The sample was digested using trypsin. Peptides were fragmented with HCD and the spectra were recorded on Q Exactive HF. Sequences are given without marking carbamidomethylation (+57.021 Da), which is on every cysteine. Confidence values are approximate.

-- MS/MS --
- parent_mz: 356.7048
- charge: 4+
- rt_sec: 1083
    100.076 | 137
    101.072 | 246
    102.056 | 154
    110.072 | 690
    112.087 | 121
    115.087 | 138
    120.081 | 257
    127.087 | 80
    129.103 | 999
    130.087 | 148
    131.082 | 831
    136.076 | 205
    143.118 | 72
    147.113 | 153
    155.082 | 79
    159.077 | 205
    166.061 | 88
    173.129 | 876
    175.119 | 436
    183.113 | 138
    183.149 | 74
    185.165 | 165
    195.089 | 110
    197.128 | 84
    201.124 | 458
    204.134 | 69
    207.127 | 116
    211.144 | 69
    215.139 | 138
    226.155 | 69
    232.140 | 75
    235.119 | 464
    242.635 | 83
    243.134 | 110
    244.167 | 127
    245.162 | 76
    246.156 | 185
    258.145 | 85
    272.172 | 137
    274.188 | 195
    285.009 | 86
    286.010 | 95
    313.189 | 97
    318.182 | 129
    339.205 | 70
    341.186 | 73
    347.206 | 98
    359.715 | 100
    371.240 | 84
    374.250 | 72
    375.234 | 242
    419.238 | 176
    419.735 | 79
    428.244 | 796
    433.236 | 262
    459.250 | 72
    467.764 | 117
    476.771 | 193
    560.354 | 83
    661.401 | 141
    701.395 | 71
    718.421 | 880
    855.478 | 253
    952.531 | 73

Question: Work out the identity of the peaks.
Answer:
* 718.421 = y7
* 173.129 = internal TV-CO
* 131.082 = a2
* 428.244 = y8^2+
* 110.072 = immonium H
* 235.119 = internal PH
* 201.124 = internal TV
* 175.119 = y1
* 855.478 = y8
* 375.234 = y3
* 159.077 = b2
* 274.188 = y2
* 476.771 = y9^2+
* 419.238 = y8-H2O^2+
* 661.401 = y6
* 183.113 = internal TV-H2O
* 318.182 = y9^3+
* 112.087 = immonium R-NH3
* 467.764 = y9-H2O^2+
* 195.089 = internal HG
* 359.715 = y7^2+
* 560.354 = y5
* 419.735 = y8-NH3^2+
* 183.149 = internal LP-CO
* 952.531 = y9
* 341.186 = b4-H2O
* 701.395 = y7-NH3
* 211.144 = internal LP

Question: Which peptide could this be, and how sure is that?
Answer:
#1 SATVLPHGTGKTVR | 0.99